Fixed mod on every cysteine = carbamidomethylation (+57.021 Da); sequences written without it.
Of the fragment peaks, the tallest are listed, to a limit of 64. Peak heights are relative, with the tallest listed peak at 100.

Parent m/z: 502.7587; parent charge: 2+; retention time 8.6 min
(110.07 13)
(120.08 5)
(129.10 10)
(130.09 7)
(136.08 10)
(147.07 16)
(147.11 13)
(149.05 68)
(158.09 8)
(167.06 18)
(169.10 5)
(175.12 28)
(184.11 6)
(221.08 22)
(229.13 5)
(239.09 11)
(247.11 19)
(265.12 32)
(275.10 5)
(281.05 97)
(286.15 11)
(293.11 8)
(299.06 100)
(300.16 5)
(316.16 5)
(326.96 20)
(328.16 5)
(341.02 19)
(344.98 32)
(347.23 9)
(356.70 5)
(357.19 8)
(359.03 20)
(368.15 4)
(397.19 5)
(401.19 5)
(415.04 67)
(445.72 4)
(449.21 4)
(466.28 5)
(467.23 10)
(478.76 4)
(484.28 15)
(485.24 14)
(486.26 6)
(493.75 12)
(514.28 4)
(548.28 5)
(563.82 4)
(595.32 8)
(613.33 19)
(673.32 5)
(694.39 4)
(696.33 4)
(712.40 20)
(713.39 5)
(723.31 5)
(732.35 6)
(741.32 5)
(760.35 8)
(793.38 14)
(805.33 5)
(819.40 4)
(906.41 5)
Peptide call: EYVEHTVK - confident
Mods: none
Elemental formula: C45H69N11O15
Precursor error: +5.4 ppm
Intensity explained: 23%
Bonds covered: 5 of 7
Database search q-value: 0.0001
From protein: DnaJ homolog subfamily C member 8 (DNAJC8, A0AAA9SZA4)
Location: 176-183
Protein's organism: Bos taurus
Neutral mass: 1003.503 Da
Stretches of unproven order: E1-Y2, T6-V7
Annotated peaks:
(110.07 13) = imm. H
(120.08 5) = none
(129.10 10) = y1-H2O
(130.09 7) = y1-NH3
(136.08 10) = imm. Y
(147.07 16) = none
(147.11 13) = y1
(149.05 68) = none
(158.09 8) = none
(167.06 18) = none
(169.10 5) = none
(175.12 28) = none
(184.11 6) = none
(221.08 22) = none
(229.13 5) = none
(239.09 11) = none
(247.11 19) = none
(265.12 32) = a2
(275.10 5) = b2-H2O
(281.05 97) = none
(286.15 11) = none
(293.11 8) = b2
(299.06 100) = none
(300.16 5) = none
(316.16 5) = none
(326.96 20) = none
(328.16 5) = none
(341.02 19) = none
(344.98 32) = none
(347.23 9) = y3
(356.70 5) = y6++
(357.19 8) = none
(359.03 20) = none
(368.15 4) = int. EHT
(397.19 5) = none
(401.19 5) = none
(415.04 67) = none
(445.72 4) = none
(449.21 4) = none
(466.28 5) = y4-H2O
(467.23 10) = int. VEHT
(478.76 4) = none
(484.28 15) = y4
(485.24 14) = none
(486.26 6) = none
(493.75 12) = parent-H2O++
(514.28 4) = none
(548.28 5) = none
(563.82 4) = none
(595.32 8) = y5-H2O
(613.33 19) = y5
(673.32 5) = none
(694.39 4) = y6-H2O
(696.33 4) = none
(712.40 20) = y6
(713.39 5) = none
(723.31 5) = none
(732.35 6) = none
(741.32 5) = b6-H2O
(760.35 8) = none
(793.38 14) = none
(805.33 5) = none
(819.40 4) = none
(906.41 5) = none

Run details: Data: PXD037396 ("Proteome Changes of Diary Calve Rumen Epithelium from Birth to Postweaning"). The sample was taken from Bos taurus. Sample conditions: strain: Holstein; material: rumen epithelium. enzyme=trypsin. Tandem mass spectra were obtained on Q Exactive HF by means of HCD fragmentation.